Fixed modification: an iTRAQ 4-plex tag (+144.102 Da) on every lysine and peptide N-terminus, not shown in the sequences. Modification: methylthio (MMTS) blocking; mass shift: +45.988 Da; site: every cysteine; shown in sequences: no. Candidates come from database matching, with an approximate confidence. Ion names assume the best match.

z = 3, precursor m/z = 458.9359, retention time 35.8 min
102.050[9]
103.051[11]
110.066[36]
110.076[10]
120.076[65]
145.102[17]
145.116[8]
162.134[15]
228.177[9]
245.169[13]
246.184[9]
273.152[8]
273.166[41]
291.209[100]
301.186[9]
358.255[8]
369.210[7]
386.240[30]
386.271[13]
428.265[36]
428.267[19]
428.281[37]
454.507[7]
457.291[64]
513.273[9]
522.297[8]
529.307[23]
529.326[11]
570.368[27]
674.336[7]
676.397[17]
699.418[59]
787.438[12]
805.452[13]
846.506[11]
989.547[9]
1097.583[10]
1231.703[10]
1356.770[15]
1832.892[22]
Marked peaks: y1 +K (291.209) | y2 +H (428.267) | y3 +T (529.326) | y4 +F (676.397) | y7 +ALE (989.547) | b1 +Q (273.166) | b3 +LA (457.291) | b4 +L (570.368) | b5 +E (699.418) | y5-H2O (787.438) | a1 (245.169) | a2 (358.255)
Peptide call: QLALEFTHK
Chance of being right: 99%
Mods: only the fixed ones
Mass error: -3.8 ppm
Backbone bonds with an ion: 8 of 8
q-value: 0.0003
Measured neutral mass: 1373.786 Da
Stretches of unproven order: none

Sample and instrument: Sample: Arabidopsis thaliana. Recorded for this sample: material: root; fraction: SCX fraction 48. Cleavage enzyme: trypsin. Measured on TripleTOF 5600.